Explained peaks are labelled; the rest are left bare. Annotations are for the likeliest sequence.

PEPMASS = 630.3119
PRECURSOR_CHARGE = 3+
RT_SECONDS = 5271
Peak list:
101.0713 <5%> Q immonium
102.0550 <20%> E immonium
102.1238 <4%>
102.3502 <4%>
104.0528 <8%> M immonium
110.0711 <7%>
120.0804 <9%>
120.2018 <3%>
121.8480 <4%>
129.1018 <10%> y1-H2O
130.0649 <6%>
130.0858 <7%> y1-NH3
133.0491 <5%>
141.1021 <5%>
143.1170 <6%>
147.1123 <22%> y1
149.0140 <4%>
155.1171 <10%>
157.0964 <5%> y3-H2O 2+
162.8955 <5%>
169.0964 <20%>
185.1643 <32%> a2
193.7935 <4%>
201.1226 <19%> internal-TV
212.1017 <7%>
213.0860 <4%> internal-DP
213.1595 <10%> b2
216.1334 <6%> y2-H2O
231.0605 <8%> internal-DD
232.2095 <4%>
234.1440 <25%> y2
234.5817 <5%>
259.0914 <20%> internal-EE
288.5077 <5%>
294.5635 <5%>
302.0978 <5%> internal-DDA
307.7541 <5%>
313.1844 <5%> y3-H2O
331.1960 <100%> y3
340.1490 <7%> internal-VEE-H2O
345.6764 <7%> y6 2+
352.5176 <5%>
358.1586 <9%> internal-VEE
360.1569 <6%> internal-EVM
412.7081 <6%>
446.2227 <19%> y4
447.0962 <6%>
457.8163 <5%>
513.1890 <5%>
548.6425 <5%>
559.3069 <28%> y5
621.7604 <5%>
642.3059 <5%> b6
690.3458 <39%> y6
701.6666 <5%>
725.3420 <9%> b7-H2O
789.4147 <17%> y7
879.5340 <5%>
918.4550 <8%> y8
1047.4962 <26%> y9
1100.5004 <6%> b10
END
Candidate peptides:
1. VLDDAQTVEEVMIDPSK	99%
Modifications: none
Formula: C80H133N19O31S
Monoisotopic mass: 1887.9136 Da
Mass error: +0.2 ppm
Bond coverage: 11 of 16
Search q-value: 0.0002
From protein: UV excision repair protein RAD23 (bma-rad-23, A0A0K0JSB7)

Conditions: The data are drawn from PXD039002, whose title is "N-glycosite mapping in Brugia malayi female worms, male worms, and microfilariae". Sample from Brugia malayi. Recorded for this sample: material: whole worms; time: adult female; treatment: PNGase F deglycosylation in 18O water; extract: total tryptic peptides (no enrichment). Cleavage enzyme: trypsin. The instrument in this experiment was Q Exactive; ions were fragmented by HCD.